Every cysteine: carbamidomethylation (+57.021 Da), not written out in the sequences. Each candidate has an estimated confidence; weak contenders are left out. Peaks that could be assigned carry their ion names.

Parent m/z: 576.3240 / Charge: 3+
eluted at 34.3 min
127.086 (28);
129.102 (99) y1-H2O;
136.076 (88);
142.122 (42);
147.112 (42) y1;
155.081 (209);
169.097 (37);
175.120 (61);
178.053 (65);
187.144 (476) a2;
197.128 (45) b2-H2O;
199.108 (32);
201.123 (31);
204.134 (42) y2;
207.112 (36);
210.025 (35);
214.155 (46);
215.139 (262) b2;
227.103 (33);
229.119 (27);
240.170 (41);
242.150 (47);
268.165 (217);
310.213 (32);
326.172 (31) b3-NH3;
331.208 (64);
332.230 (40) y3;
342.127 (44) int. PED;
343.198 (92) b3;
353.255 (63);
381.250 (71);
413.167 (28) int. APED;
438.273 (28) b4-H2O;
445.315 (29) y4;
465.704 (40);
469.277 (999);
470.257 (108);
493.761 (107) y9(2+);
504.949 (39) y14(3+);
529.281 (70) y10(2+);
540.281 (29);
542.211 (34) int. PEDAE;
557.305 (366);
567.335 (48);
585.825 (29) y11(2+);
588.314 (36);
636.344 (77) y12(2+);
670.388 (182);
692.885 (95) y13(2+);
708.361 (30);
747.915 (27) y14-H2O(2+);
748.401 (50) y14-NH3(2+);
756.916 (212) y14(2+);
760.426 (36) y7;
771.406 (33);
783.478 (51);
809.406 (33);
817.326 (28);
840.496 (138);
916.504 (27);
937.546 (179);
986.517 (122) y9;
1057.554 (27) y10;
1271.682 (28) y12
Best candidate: TLQITLAPEDAEIKGK
Certainty: 99%
Chemical formula: C76H131N19O26 | Monoisotopic mass: 1725.9513 Da | Bonds covered: 11 of 15 | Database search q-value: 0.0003 | From protein: Elongation factor 2 (efbA, P15112) | Species: Dictyostelium discoideum | Measured neutral mass: 1725.950 Da
Another precursor seems to contribute: LTPGILPEGVR (2+), giving 175.120 = y1 | 331.208 = y3 | 557.305 = y5 | 670.388 = y6 | 783.478 = y7 | 840.496 = y8 | 937.546 = y9

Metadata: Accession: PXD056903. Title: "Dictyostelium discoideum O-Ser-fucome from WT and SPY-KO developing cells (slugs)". Material from Dictyostelium discoideum was analysed. O-fucosylated proteins of Dictyostelium discoideum slugs were captured by immunoprecipitation with anti-O-Ser-fucose antibodies. Wild-type AX3 was compared with a spy knockout lacking the O-fucosyltransferase, using three biological replicates with three technical replicates each. The sample: strain: AX3; genotype: wild type; treatment: immunoprecipitation with anti-O-Ser-fucose antibody; extract: anti-FOS immunoprecipitate. The peptides result from digestion with trypsin. Precursors were fragmented using HCD; instrument: Q Exactive Plus.